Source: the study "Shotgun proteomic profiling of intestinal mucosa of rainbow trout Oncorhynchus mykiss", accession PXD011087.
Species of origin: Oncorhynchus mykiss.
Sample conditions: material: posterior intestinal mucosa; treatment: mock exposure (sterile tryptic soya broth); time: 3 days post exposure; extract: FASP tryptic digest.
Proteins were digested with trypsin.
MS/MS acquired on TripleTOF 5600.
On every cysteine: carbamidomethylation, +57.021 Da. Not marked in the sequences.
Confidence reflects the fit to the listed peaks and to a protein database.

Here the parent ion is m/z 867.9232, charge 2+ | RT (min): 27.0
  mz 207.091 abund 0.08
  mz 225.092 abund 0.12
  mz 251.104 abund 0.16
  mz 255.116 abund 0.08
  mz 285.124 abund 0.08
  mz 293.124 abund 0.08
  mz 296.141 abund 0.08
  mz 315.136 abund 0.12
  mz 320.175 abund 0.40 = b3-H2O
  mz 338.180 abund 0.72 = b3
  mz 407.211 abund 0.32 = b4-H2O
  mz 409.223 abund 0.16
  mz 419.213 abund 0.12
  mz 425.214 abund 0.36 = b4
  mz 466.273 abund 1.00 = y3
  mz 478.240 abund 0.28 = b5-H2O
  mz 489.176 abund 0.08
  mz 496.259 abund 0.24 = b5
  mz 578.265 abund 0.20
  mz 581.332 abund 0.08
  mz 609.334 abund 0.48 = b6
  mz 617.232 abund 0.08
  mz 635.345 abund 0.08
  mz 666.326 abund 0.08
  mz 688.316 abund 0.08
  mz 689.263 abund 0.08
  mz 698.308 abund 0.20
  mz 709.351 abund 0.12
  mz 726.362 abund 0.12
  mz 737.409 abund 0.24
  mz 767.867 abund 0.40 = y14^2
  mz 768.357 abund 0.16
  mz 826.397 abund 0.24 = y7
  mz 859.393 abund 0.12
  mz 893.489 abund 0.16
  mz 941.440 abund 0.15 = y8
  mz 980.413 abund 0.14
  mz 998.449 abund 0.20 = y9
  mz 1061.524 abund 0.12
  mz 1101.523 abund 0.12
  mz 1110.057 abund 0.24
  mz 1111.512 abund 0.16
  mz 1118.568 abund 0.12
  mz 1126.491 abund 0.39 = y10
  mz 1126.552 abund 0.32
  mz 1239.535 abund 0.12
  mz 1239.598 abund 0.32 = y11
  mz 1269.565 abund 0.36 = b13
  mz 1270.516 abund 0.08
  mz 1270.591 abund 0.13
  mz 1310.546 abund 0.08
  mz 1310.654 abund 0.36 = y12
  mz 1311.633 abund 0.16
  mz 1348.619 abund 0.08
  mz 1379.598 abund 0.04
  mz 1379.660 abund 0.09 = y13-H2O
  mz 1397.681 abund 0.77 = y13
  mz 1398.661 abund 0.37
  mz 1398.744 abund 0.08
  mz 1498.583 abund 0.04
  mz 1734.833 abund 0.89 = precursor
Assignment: SLHSAIQGDTSGDYRK
How sure: confident, 99%
Modifications: none | Formula: C72H115N23O27 | Calculated monoisotopic mass: 1733.8333 Da | Error: -0.8 ppm | Matched intensity: 60% | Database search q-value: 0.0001 | Observed mass: 1733.832 Da